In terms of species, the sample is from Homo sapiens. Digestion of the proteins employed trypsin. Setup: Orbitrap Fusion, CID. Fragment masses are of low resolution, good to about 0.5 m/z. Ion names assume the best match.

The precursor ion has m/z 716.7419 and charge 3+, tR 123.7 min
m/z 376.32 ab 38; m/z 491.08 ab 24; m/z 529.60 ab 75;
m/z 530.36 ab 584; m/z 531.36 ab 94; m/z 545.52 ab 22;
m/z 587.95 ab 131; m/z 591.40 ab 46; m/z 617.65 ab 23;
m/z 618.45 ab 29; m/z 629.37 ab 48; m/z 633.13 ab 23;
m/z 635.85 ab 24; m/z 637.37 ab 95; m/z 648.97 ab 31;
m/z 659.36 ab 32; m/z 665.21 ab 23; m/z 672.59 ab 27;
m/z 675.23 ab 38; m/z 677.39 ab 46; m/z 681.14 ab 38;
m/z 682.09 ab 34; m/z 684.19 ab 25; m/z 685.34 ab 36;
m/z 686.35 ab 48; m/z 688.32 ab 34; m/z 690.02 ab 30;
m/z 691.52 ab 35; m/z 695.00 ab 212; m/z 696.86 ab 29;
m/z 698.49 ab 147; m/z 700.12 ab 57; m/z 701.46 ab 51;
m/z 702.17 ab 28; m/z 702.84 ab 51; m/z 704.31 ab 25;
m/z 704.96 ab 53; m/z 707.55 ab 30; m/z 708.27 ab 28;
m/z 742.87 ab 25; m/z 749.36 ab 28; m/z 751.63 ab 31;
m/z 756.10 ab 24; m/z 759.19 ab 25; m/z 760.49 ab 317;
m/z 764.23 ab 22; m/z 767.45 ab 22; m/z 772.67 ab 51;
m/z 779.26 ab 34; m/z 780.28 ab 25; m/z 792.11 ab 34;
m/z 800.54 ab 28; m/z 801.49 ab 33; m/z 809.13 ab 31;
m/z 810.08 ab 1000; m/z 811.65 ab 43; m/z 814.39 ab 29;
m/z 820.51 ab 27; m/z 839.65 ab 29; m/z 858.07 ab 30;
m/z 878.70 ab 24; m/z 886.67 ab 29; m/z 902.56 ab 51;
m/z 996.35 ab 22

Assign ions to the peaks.
y(1) +K[TMT6plex] at 376.32, y(3) +PG at 530.36, y(4) +V at 629.37, y(5) +M at 760.49, b(9)++ at 587.95, b(10)++ +V at 637.37, b(11)++ +D at 695.00, b(13)++ +MV at 810.08

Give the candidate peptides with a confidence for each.
1. [TMT6plex]-FLK[Acetyl]SGDAAIVDMVPGK[TMT6plex] - 99%